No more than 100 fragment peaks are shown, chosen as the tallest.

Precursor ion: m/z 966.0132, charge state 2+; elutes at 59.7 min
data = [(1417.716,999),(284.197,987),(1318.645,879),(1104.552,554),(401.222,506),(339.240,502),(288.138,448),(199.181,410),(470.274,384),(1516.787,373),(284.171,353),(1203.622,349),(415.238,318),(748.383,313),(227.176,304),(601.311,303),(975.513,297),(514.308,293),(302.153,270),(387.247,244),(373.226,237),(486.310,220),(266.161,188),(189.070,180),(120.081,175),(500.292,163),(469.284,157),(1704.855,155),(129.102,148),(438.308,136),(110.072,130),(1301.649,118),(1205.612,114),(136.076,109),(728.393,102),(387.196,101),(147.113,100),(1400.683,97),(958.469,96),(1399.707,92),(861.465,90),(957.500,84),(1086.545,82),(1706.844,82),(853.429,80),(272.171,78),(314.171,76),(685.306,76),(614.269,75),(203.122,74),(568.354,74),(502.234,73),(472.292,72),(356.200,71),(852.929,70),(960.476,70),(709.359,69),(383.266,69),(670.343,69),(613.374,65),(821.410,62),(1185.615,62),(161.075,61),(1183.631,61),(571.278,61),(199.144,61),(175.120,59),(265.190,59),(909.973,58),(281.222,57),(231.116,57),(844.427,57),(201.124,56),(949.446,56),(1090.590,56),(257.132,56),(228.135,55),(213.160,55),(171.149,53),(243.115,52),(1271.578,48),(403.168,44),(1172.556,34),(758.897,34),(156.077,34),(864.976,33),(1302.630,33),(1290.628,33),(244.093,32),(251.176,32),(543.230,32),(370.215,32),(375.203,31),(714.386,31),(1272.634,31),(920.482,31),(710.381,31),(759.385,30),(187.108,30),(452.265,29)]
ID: LLGMVVDVENLFMSVHK
Estimated confidence: 99%
Next best: -
Formula: C87H143N21O24S2 | Theoretical neutral mass: 1930.0056 Da | Backbone bonds with an ion: 14 of 16 | From protein: Histone acetyltransferase KAT2A (KAT2A, Q92830) | Residues: 172-188 | Measured neutral mass: 1930.012 Da | Order not shown by the fragments: S14-V15
Ions assigned:
mz,ion
147.113,y1 +K
284.171,y2 +H
470.274,y4 +SV
601.311,y5 +M
748.383,y6 +F
861.465,y7 +L
975.513,y8 +N
1104.552,y9 +E
1203.622,y10 +V
1318.645,y11 +D
1417.716,y12 +V
709.359,y12^2
1516.787,y13 +V
758.897,y13^2
1704.855,y15 +GM
852.929,y15^2
227.176,b2 +LL
284.197,b3 +G
415.238,b4 +M
514.308,b5 +V
613.374,b6 +V
728.393,b7 +D
1183.631,b11
129.102,y1-H2O
266.161,y2-H2O
452.265,y4-H2O
1086.545,y9-H2O
1185.615,y10-H2O
1399.707,y12-H2O
1400.683,y12-NH3
199.181,a2
486.310,a5
957.500,p-NH3^2
161.075,internal GM-CO
171.149,internal VV-CO
187.108,internal SV
189.070,internal GM
199.144,internal VV
203.122,internal MV-CO
228.135,internal NL
231.116,internal MV
244.093,internal EN
288.138,internal GMV
302.153,internal LGM
314.171,internal VVD
375.203,internal NLF
401.222,internal LGMV
110.072,imm H
120.081,imm F
853.429,y15^2 iso1

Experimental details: In terms of species, the sample is from Homo sapiens. The protease here was trypsin. Fragmented by HCD.